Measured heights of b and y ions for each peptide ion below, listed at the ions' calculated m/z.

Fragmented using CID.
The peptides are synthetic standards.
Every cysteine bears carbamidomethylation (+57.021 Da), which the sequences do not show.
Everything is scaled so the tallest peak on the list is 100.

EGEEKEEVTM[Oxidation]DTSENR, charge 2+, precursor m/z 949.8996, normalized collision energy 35
606.284 | 100 <y5>; 969.394 | 87 <y8>; 885.378 | 71 <y15^2+>; 792.346 | 67 <y13^2+>; 1326.548 | 59 <y11>; 1068.463 | 50 <y9>;
1197.505 | 48 <y10>; 930.405 | 45 <b8>; 727.825 | 39 <y12^2+>; 1293.515 | 38 <b11>; 721.311 | 35 <y6>; 868.346 | 28 <y7>;
831.337 | 27 <b7>; 505.237 | 23 <y4>; 702.294 | 22 <b6>; 856.868 | 14 <y14^2+>; 1031.453 | 11 <b9>; 1610.637 | 9 <b14>;
289.162 | 8 <y2>; 1394.563 | 8 <b12>; 599.256 | 8 <y10^2+>; 1454.643 | 7 <y12>; 1178.488 | 7 <b10>; 573.251 | 7 <b5>;
445.157 | 5 <b4>; 1724.680 | 5 <b15>; 418.204 | 4 <y3>; 1481.595 | 2 <b13>; 516.230 | 1 <b9^2+>; 316.114 | 1 <b3>;
534.735 | 1 <y9^2+>; 1583.685 | 1 <y13>; 741.301 | 1 <b13^2+>; 485.201 | 1 <y8^2+>

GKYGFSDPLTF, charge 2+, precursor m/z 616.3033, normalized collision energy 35
533.764 | 100 <b10^2+>; 965.473 | 71 <b9>; 755.336 | 57 <b7>; 477.271 | 55 <y4>; 1066.520 | 46 <b10>; 267.134 | 41 <y2>;
587.793 | 23 <y10^2+>; 553.277 | 23 <b5>; 1046.483 | 17 <y9>; 826.398 | 13 <y7>; 679.330 | 12 <y6>; 592.298 | 12 <y5>;
640.309 | 10 <b6>; 277.142 | 7 <b5^2+>; 883.420 | 6 <y8>; 186.124 | 6 <b2>; 406.208 | 5 <b4>; 349.187 | 3 <b3>;
483.240 | 2 <b9^2+>; 852.389 | 1 <b8>; 380.218 | 1 <y3>; 1174.578 | 1 <y10>

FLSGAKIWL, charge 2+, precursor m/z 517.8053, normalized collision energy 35
774.451 | 100 <y7>; 261.160 | 33 <b2>; 903.509 | 17 <b8>; 717.429 | 11 <b7>; 687.419 | 10 <y6>; 452.258 | 10 <b8^2+>;
318.181 | 7 <y2>; 348.192 | 6 <b3>; 559.360 | 4 <y4>; 476.250 | 3 <b5>; 630.397 | 3 <y5>; 387.729 | 2 <y7^2+>;
604.345 | 2 <b6>; 431.265 | 2 <y3>; 887.535 | 1 <y8>; 444.271 | 1 <y8^2+>; 405.213 | 1 <b4>; 344.213 | 1 <y6^2+>;
359.218 | 1 <b7^2+>; 280.184 | 1 <y4^2+>

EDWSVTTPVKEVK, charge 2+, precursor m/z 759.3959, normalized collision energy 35
901.535 | 100 <y8>; 637.361 | 77 <y11^2+>; 699.440 | 53 <y6>; 800.488 | 31 <y7>; 1272.611 | 29 <b11>; 694.875 | 25 <y12^2+>;
1087.636 | 22 <y10>; 1273.715 | 22 <y11>; 1000.604 | 20 <y9>; 1371.679 | 17 <b12>; 246.181 | 14 <y2>; 518.188 | 7 <b4>;
544.322 | 6 <y10^2+>; 617.257 | 6 <b5>; 375.224 | 5 <y3>; 503.319 | 5 <y4>; 431.156 | 4 <b3>; 686.343 | 3 <b12^2+>;
718.304 | 3 <b6>; 572.288 | 3 <b10^2+>; 636.809 | 3 <b11^2+>; 602.387 | 2 <y5>; 819.352 | 2 <b7>; 1143.568 | 1 <b10>;
245.077 | 1 <b2>; 1015.473 | 1 <b9>; 451.271 | 1 <y8^2+>; 1388.742 | 1 <y12>; 350.224 | 1 <y6^2+>; 916.405 | 1 <b8>

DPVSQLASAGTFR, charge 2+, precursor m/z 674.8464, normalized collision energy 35
709.363 | 100 <y7>; 638.326 | 84 <y6>; 640.330 | 80 <b6>; 1037.537 | 78 <y10>; 480.257 | 64 <y4>; 711.367 | 60 <b7>;
822.447 | 50 <y8>; 551.294 | 41 <y5>; 950.505 | 29 <y9>; 869.436 | 27 <b9>; 798.399 | 24 <b8>; 312.155 | 23 <b3>;
423.235 | 20 <y3>; 926.458 | 16 <b10>; 527.246 | 16 <b5>; 399.187 | 11 <b4>; 322.187 | 9 <y2>; 568.807 | 9 <y11^2+>;
617.333 | 7 <y12^2+>; 1027.505 | 6 <b11>; 1136.606 | 5 <y11>; 1174.574 | 3 <b12>; 213.087 | 2 <b2>; 475.756 | 2 <y9^2+>;
355.185 | 1 <y7^2+>

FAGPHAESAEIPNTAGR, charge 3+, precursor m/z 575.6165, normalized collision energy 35
555.764 | 100 <b11^2+>; 615.321 | 88 <y6>; 308.164 | 43 <y6^2+>; 1110.521 | 22 <b11>; 997.437 | 22 <b10>; 499.222 | 18 <b10^2+>;
518.268 | 6 <y5>; 364.706 | 6 <y7^2+>; 404.225 | 4 <y4>; 604.291 | 3 <b12^2+>; 728.405 | 3 <y7>; 747.355 | 2 <b15^2+>;
711.836 | 2 <b14^2+>; 434.701 | 2 <b9^2+>; 753.868 | 1 <y15^2+>; 303.178 | 1 <y3>; 661.312 | 1 <b13^2+>; 857.448 | 1 <y8>;
868.395 | 1 <b9>; 710.326 | 1 <b7>; 232.140 | 1 <y2>; 175.119 | 1 <y1>; 429.227 | 1 <y8^2+>; 797.358 | 1 <b8>;
775.865 | 1 <b16^2+>; 276.134 | 1 <b3>; 789.387 | 1 <y16^2+>; 510.246 | 1 <b5>; 291.145 | 1 <b6^2+>; 219.113 | 1 <b2>;
399.182 | 1 <b8^2+>; 373.187 | 1 <b4>; 355.666 | 1 <b7^2+>; 676.831 | 1 <y13^2+>; 508.262 | 1 <y10^2+>; 725.358 | 1 <y14^2+>;
928.485 | 1 <y9>; 1015.517 | 1 <y10>

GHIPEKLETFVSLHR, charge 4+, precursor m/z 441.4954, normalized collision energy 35
485.937 | 100 <y12^3+>; 512.294 | 86 <y4>; 576.806 | 61 <b10^2+>; 308.172 | 40 <b3>; 195.088 | 35 <b2>; 312.178 | 29 <y2>;
425.262 | 28 <y3>; 569.318 | 26 <y14^3+>; 430.243 | 18 <y7^2+>; 494.764 | 18 <y8^2+>; 611.362 | 18 <y5>; 503.272 | 17 <b9^2+>;
256.651 | 17 <y4^2+>; 551.306 | 16 <y9^2+>; 626.340 | 14 <b11^2+>; 379.719 | 14 <y6^2+>; 367.873 | 13 <y9^3+>; 728.401 | 12 <y12^2+>;
534.267 | 9 <b5>; 662.362 | 8 <b6>; 175.119 | 8 <y1>; 306.185 | 8 <y5^2+>; 156.593 | 7 <y2^2+>; 410.572 | 6 <y10^3+>;
384.873 | 6 <b10^3+>; 213.135 | 6 <y3^2+>; 405.224 | 6 <b4>; 669.856 | 6 <b12^2+>; 615.354 | 6 <y10^2+>; 388.227 | 5 <b7^2+>;
530.288 | 5 <b14^3+>; 452.748 | 4 <b8^2+>; 221.459 | 3 <b6^3+>; 679.875 | 3 <y11^2+>; 758.431 | 2 <y6>; 484.601 | 2 <b13^3+>;
331.685 | 2 <b6^2+>; 726.398 | 2 <b13^2+>; 904.489 | 2 <b8>; 171.436 | 2 <y4^3+>; 453.586 | 2 <y11^3+>; 330.179 | 2 <y8^3+>;
302.168 | 1 <b8^3+>; 203.116 | 1 <b4^2+>; 775.446 | 1 <b7>; 859.478 | 1 <y7>; 259.154 | 1 <b7^3+>; 253.482 | 1 <y6^3+>;
142.425 | 1 <y3^3+>; 287.164 | 1 <y7^3+>; 1152.605 | 1 <b10>; 988.521 | 1 <y8>; 204.459 | 1 <y5^3+>; 1005.536 | 1 <b9>

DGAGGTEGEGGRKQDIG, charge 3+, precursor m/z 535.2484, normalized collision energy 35
680.826 | 100 <y14^2+>; 652.315 | 42 <y13^2+>; 716.345 | 27 <y15^2+>; 716.405 | 27 <y6>; 573.281 | 25 <y11^2+>; 623.805 | 22 <y12^2+>;
508.760 | 20 <y10^2+>; 744.856 | 13 <y16^2+>; 244.093 | 7 <b3>; 173.056 | 7 <b2>; 415.728 | 6 <y8^2+>; 708.311 | 4 <b15^2+>;
522.721 | 4 <b12^2+>; 586.768 | 4 <b13^2+>; 301.114 | 4 <b4>; 459.183 | 3 <b6>; 588.226 | 2 <b7>; 645.247 | 2 <b8>;
480.249 | 2 <y9^2+>; 560.304 | 1 <y5>; 358.136 | 1 <b5>; 764.853 | 1 <b16^2+>; 432.209 | 1 <y4>; 774.290 | 1 <b9>;
387.217 | 1 <y7^2+>; 189.123 | 1 <y2>; 830.448 | 1 <y8>; 831.312 | 1 <b10>; 773.426 | 1 <y7>; 888.333 | 1 <b11>;
1016.512 | 1 <y10>; 304.150 | 1 <y3>

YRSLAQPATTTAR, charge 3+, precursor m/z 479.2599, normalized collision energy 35
360.195 | 100 <b6^2+>; 359.198 | 85 <y7^2+>; 444.240 | 59 <b8^2+>; 719.383 | 57 <b6>; 717.389 | 49 <y7>; 549.299 | 32 <y5>;
494.764 | 18 <b9^2+>; 448.251 | 11 <y4>; 408.722 | 9 <b7^2+>; 591.325 | 8 <b5>; 347.204 | 4 <y3>; 631.330 | 4 <b12^2+>;
423.227 | 4 <y8^2+>; 620.336 | 4 <y6>; 545.288 | 3 <b10^2+>; 296.166 | 3 <b5^2+>; 520.288 | 2 <b4>; 595.812 | 2 <b11^2+>;
246.156 | 2 <y2>; 275.153 | 2 <y5^2+>; 887.473 | 1 <b8>; 458.746 | 1 <y9^2+>; 558.804 | 1 <y11^2+>; 320.172 | 1 <b2>;
175.119 | 1 <y1>; 407.204 | 1 <b3>; 310.672 | 1 <y6^2+>; 845.448 | 1 <y8>; 174.106 | 1 <y3^2+>; 224.629 | 1 <y4^2+>;
988.521 | 1 <b9>; 204.106 | 1 <b3^2+>

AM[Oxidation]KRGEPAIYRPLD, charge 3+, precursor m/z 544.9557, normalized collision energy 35
663.346 | 100 <y5>; 485.761 | 56 <b9^2+>; 776.430 | 55 <y6>; 472.764 | 50 <y8^2+>; 429.219 | 47 <b8^2+>; 689.340 | 33 <b6>;
707.894 | 25 <y12^2+>; 750.411 | 22 <b13^2+>; 500.283 | 22 <y4>; 645.343 | 16 <b11^2+>; 345.174 | 15 <b6^2+>; 847.467 | 14 <y7>;
944.520 | 13 <y8>; 857.430 | 12 <b8>; 393.700 | 10 <b7^2+>; 388.719 | 8 <y6^2+>; 344.182 | 6 <y3>; 567.292 | 5 <b10^2+>;
643.846 | 5 <y11^2+>; 781.411 | 3 <y13^2+>; 247.129 | 3 <y2>; 503.276 | 2 <b4>; 219.080 | 2 <b2>; 970.514 | 2 <b9>;
332.177 | 2 <y5^2+>; 786.393 | 1 <b7>; 560.297 | 1 <b5>; 347.175 | 1 <b3>; 424.237 | 1 <y7^2+>; 252.142 | 1 <b4^2+>;
537.285 | 1 <y9^2+>; 1130.584 | 1 <y10>; 1073.563 | 1 <y9>; 1133.577 | 1 <b10>

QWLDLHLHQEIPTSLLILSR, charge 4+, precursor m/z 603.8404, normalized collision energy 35
488.319 | 100 <y4>; 906.476 | 71 <b15^2+>; 906.483 | 71 <b7>; 375.235 | 69 <y3>; 849.934 | 29 <b14^2+>; 262.151 | 26 <y2>;
746.748 | 21 <b19^3+>; 707.367 | 14 <b11^2+>; 500.314 | 13 <y9^2+>; 566.958 | 11 <b14^3+>; 301.205 | 10 <y5^2+>; 244.663 | 9 <y4^2+>;
471.914 | 8 <b11^3+>; 586.304 | 5 <b9^2+>; 586.340 | 5 <y15^3+>; 806.418 | 5 <b13^2+>; 714.487 | 3 <y6>; 650.825 | 3 <b10^2+>;
801.519 | 3 <y7>; 700.072 | 3 <y18^3+>; 624.035 | 3 <y16^3+>; 810.478 | 2 <y14^2+>; 543.256 | 2 <b4>; 999.620 | 2 <y9>;
175.119 | 2 <y1>; 401.263 | 2 <y7^2+>; 504.265 | 1 <b12^3+>; 621.377 | 1 <y11^2+>; 428.229 | 1 <b3>; 902.567 | 1 <y8>;
1413.727 | 1 <b11>; 522.275 | 1 <b8^2+>; 556.856 | 1 <y10^2+>; 540.654 | 1 <y14^3+>; 397.203 | 1 <b6^2+>; 315.145 | 1 <b2>;
793.399 | 1 <b6>; 685.406 | 1 <y12^2+>; 434.219 | 1 <b10^3+>; 656.340 | 1 <b5>; 502.959 | 1 <y13^3+>; 753.936 | 1 <y13^2+>;
1043.542 | 1 <b8>; 601.403 | 1 <y5>; 762.099 | 1 <y19^3+>; 1300.643 | 1 <b10>; 391.205 | 1 <b9^3+>; 935.549 | 1 <y16^2+>;
451.787 | 1 <y8^2+>; 1076.102 | 1 <b18^2+>; 348.519 | 1 <b8^3+>; 1119.618 | 1 <b19^2+>; 1112.704 | 1 <y10>

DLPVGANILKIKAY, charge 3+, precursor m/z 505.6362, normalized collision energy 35
643.895 | 100 <y12^2+>; 595.369 | 9 <y11^2+>; 229.118 | 6 <b2>; 545.835 | 5 <y10^2+>; 425.239 | 1 <b4>; 326.171 | 1 <b3>;
481.805 | 1 <y8^2+>; 482.261 | 1 <b5>; 494.297 | 1 <y4>; 553.298 | 1 <b6>; 667.341 | 1 <b7>; 667.414 | 1 <b13^2+>;
311.700 | 1 <y5^2+>; 622.392 | 1 <y5>; 253.118 | 1 <y2>; 182.081 | 1 <y1>; 368.242 | 1 <y6^2+>; 893.509 | 1 <b9>;
631.895 | 1 <b12^2+>; 381.213 | 1 <y3>; 735.476 | 1 <y6>; 424.784 | 1 <y7^2+>; 780.425 | 1 <b8>; 962.603 | 1 <y8>;
511.306 | 1 <b10^2+>; 1134.688 | 1 <b11>; 700.437 | 1 <y13^2+>; 1021.604 | 1 <b10>; 848.560 | 1 <y7>

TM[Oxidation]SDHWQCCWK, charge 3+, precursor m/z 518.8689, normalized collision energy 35
653.758 | 100 <y9^2+>; 727.276 | 21 <y10^2+>; 484.199 | 18 <y6^2+>; 588.208 | 10 <b5>; 552.729 | 9 <y7^2+>; 249.090 | 8 <b2>;
610.242 | 8 <y8^2+>; 781.312 | 8 <y5>; 387.647 | 5 <b6^2+>; 391.160 | 3 <y5^2+>; 493.223 | 3 <y3>; 451.677 | 3 <b7^2+>;
333.192 | 2 <y2>; 967.391 | 2 <y6>; 167.100 | 1 <y2^2+>; 294.608 | 1 <b5^2+>; 704.747 | 1 <b10^2+>; 327.130 | 1 <y4^2+>;
774.288 | 1 <b6>; 611.707 | 1 <b9^2+>; 902.346 | 1 <b7>; 336.122 | 1 <b3>; 147.113 | 1 <y1>; 1062.377 | 1 <b8>;
247.115 | 1 <y3^2+>

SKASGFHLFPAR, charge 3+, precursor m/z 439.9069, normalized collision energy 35
551.793 | 100 <y10^2+>; 516.275 | 15 <y9^2+>; 490.277 | 13 <y4>; 603.361 | 11 <y5>; 358.180 | 10 <b7^2+>; 343.209 | 9 <y3>;
414.722 | 8 <b8^2+>; 216.116 | 6 <b5^2+>; 216.134 | 6 <b2>; 370.714 | 5 <y6^2+>; 431.225 | 4 <b5>; 488.256 | 4 <b9^2+>;
715.352 | 3 <b7>; 472.759 | 2 <y8^2+>; 578.293 | 2 <b6>; 536.782 | 2 <b10^2+>; 287.171 | 1 <b3>; 374.203 | 1 <b4>;
175.119 | 1 <y1>; 740.420 | 1 <y6>; 572.301 | 1 <b11^2+>; 615.841 | 1 <y11^2+>; 444.248 | 1 <y7^2+>; 302.184 | 1 <y5^2+>;
246.156 | 1 <y2>; 828.436 | 1 <b8>; 172.108 | 1 <y3^2+>; 975.505 | 1 <b9>; 289.650 | 1 <b6^2+>; 944.510 | 1 <y8>;
144.089 | 1 <b3^2+>; 1102.579 | 1 <y10>